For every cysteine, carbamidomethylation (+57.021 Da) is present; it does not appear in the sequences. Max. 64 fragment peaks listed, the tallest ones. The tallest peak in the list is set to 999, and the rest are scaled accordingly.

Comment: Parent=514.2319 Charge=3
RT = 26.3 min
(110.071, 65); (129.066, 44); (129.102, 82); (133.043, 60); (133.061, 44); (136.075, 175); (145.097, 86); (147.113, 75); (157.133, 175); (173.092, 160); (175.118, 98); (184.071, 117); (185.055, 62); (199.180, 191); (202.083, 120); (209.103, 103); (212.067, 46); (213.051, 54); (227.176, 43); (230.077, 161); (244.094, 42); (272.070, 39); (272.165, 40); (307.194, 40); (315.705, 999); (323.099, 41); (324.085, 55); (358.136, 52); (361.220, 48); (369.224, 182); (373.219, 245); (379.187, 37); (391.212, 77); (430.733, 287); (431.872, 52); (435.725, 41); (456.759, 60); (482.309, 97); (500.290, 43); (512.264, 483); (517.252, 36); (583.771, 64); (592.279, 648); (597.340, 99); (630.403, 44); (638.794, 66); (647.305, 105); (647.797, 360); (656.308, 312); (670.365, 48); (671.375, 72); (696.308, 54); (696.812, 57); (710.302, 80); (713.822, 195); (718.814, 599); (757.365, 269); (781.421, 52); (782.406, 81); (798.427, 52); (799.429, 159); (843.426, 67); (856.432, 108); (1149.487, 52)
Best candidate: NDQCYDDIRVSR
Est. probability: 0.99
Neutral mass: 1539.674 Da
Peak labels:
immonium C(cam): 133.04
immonium Y: 136.08
y1: 175.12
a2: 202.08
b2-H2O: 212.07
b2-NH3: 213.05
b2: 230.08
internal-DQ: 244.09
y5-NH3^2: 307.19
y5^2: 315.71
b3: 358.14
y3: 361.22
y6^2: 373.22
y7^2: 430.73
y4-NH3: 500.29
y8^2: 512.26
y9-NH3^2: 583.77
y9^2: 592.28
y5: 630.40
y10-H2O^2: 647.31
y10-NH3^2: 647.80
y10^2: 656.31
y11^2: 713.82
y7-NH3: 843.43
Probably mixed in: TAVCDIPPR [z=2] - b2 173.09, y3 369.22, y4 482.31, y6 757.37, y7 856.43

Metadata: Species in the dataset: Homo sapiens and Mus musculus. Experimental condition: strain: C57BL/6; material: cerebellum; genotype: wild type; extract: whole tissue lysate (8 M urea); method: Orbitrap Exploris 480. Protein cleavage by trypsin. Frag. method: HCD.